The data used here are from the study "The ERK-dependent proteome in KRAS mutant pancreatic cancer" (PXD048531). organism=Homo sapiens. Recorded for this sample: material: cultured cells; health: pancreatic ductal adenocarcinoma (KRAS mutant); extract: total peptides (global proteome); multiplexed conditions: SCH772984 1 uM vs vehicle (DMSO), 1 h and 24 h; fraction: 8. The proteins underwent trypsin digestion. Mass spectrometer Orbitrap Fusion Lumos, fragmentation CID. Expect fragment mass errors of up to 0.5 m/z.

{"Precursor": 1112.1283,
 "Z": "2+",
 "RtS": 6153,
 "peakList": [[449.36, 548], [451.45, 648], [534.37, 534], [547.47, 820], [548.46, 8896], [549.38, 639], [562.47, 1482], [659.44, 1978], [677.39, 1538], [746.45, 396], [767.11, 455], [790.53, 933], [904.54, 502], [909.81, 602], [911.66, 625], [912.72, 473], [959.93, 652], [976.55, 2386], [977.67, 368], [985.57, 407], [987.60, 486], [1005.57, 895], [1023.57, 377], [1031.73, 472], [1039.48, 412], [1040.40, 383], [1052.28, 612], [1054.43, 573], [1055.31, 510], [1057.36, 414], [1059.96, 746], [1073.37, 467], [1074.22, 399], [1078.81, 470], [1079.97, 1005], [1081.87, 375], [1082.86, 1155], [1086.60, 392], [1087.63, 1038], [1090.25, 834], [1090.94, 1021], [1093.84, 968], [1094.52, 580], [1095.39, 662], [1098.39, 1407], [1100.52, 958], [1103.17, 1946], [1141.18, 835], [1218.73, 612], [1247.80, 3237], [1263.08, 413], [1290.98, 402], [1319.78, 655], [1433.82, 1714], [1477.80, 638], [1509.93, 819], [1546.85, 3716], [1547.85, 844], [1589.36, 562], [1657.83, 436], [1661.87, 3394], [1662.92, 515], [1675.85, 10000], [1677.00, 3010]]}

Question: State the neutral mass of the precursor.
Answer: By the relation M = (m/z − 1.00728) × 2, M is 2222.242 Da.

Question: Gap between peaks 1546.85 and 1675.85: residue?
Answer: A gap of 129.00 fits glutamate (E), residue mass 129.04.

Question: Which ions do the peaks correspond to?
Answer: 449.36: b2, 451.45: y1, 534.37: a3, 548.46: y2, 549.38: y2+i, 562.47: b3, 659.44: b4, 677.39: y3, 746.45: b5, 790.53: y4, 904.54: b7, 976.55: y5, 987.60: b8-H2O, 1005.57: b8, 1087.63: y6-H2O, 1100.52: b9-H2O, 1103.17: precursor-H2O^2, 1218.73: y7, 1247.80: b10, 1319.78: y8, 1433.82: b11, 1477.80: y10, 1546.85: b12, 1657.83: b13-H2O, 1661.87: y12, 1662.92: y12+i, 1675.85: b13, 1677.00: b13+i

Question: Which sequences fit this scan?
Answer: (+304.21)-GSLPSGTTIEWLEPK(+304.21), firm, 99%